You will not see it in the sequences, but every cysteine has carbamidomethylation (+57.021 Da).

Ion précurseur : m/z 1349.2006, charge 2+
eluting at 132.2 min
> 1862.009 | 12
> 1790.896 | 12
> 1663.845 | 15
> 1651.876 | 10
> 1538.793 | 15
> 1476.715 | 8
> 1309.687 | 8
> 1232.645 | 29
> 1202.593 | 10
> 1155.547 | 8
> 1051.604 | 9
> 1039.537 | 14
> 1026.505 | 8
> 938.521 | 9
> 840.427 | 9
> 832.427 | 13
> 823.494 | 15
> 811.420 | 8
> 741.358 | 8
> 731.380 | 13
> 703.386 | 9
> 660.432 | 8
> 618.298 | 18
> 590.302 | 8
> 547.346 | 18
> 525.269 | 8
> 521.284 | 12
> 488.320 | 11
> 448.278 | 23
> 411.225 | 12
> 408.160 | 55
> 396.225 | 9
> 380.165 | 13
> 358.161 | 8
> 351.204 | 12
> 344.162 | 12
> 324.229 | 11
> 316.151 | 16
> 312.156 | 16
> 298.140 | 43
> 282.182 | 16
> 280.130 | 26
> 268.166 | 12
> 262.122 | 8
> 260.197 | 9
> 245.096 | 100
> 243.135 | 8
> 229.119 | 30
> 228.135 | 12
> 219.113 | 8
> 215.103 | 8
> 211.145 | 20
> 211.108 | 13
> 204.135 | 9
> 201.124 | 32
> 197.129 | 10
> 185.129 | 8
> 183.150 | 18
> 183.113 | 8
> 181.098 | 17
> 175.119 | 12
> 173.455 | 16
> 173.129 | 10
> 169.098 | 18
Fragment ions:
m/z 260.197: y2 +IK
m/z 448.278: y4 +ST
m/z 547.346: y5 +V
m/z 660.432: y6 +I
m/z 823.494: y7 +Y
m/z 938.521: y8 +D
m/z 1051.604: y9 +L
m/z 1309.687: y11 +EE
m/z 1538.793: y13 +TQ
m/z 1651.876: y14 +L
m/z 1862.009: y16 +PI
m/z 229.119: b2 +EV
m/z 316.151: b3 +S
m/z 211.108: b2-H2O
m/z 298.140: b3-H2O
m/z 411.225: b4-H2O
m/z 201.124: a2
m/z 324.229: internal PIL
m/z 358.161: internal ELD
m/z 408.160: internal PM[+15.9949]Y
m/z 618.298: internal PM[+15.9949]YPI
m/z 731.380: internal PM[+15.9949]YPIL
Potential peptides:
* EVSIPM[+15.9949]YPILTQEELDYIVSTIK	99%
Mods: oxidation on M6 | Molecular formula: C123H197N25O40S | Monoisotopic mass: 2696.3870 Da | Share of listed intensity explained: 40% | Bond coverage: 13 of 22 | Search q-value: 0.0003 | Protein match: UDP-4-keto-6-deoxy-N-acetylglucosamine 4-aminotransferase (pseC, D5RFF7) | Location: 370-392 | Species: Fusobacterium nucleatum | Order not fixed by the main ion series: E1-V2, I4-Y7, P8-I9, T11-Q12, S20-T21, I22-K23

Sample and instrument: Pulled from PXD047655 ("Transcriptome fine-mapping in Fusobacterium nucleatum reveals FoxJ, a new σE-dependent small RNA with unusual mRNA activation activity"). Source organism: Fusobacterium nucleatum subsp. nucleatum ATCC 23726. Conditions of this sample: strain: ATCC 23726; material: cells; genome: NZ_CP028109.1. The digestion used trypsin. Note that the data were acquired on Orbitrap Fusion with HCD fragmentation.